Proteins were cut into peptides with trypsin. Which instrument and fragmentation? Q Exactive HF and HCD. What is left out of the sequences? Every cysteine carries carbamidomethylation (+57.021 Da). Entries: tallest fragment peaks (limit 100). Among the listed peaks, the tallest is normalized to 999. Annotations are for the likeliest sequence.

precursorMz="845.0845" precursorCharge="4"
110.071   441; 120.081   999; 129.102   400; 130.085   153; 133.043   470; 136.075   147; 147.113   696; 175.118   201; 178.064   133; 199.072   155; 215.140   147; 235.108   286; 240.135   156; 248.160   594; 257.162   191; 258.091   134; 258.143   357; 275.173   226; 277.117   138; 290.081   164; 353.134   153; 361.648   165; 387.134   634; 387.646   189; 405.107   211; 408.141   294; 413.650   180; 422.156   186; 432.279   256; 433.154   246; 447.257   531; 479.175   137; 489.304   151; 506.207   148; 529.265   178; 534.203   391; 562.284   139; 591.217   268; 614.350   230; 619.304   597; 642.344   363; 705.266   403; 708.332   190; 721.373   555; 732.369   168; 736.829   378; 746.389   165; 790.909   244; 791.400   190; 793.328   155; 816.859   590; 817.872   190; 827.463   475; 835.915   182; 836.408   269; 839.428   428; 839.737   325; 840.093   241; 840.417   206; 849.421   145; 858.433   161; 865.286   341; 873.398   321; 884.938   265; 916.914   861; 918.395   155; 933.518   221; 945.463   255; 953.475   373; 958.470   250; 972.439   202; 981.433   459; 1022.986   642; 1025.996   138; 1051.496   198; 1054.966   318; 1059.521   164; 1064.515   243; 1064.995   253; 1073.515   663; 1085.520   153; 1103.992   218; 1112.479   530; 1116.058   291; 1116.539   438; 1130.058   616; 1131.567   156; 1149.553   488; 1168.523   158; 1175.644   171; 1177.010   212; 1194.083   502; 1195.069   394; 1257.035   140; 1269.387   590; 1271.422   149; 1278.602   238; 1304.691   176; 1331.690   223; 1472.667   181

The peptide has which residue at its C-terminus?
K = lysine.

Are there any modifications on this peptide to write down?
None.

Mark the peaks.
* 147.113 = y1
* 248.160 = y2
* 432.279 = y4
* 721.373 = y7
* 858.433 = y8
* 945.463 = y9
* 1149.553 = y11
* 1278.602 = y12
* 708.332 = y13^2
* 1472.667 = y14
* 736.829 = y14^2
* 816.859 = y15^2
* 873.398 = y16^2
* 916.914 = y17^2
* 981.433 = y18^2
* 1054.966 = y19^2
* 1112.479 = y20^2
* 1177.010 = y21^2
* 1257.035 = y22^2
* 258.091 = b2
* 387.134 = b3
* 534.203 = b4
* 591.217 = b5
* 705.266 = b6
* 865.286 = b7
* 1269.387 = b10
* 129.102 = y1-H2O
* 130.085 = y1-NH3
* 840.417 = y8-H2O
* 972.439 = y18-H2O^2
* 1103.992 = y20-NH3^2
* 133.043 = a1
* 506.207 = a4
* 215.140 = int IT
* 235.108 = int FS
* 277.117 = int EF
* 290.081 = int CE
* 405.107 = int CED
* 479.175 = int DFES
* 110.071 = H immonium
* 120.081 = F immonium

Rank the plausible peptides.
- CPEFGNCCEDFESLCGHEGFSHSSDAITK (0.95)

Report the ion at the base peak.
m/z 120.081 is F immonium: the immonium ion of phenylalanine.

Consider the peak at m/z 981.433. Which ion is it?
Ion y18^2 is the peak at m/z 981.433: the last 18 residues (ESLCGHEGFSHSSDAITK), charge 2+.

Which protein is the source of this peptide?
Uridylate-specific endoribonuclease (ENDOU, A6QLQ8), residues 112 to 140.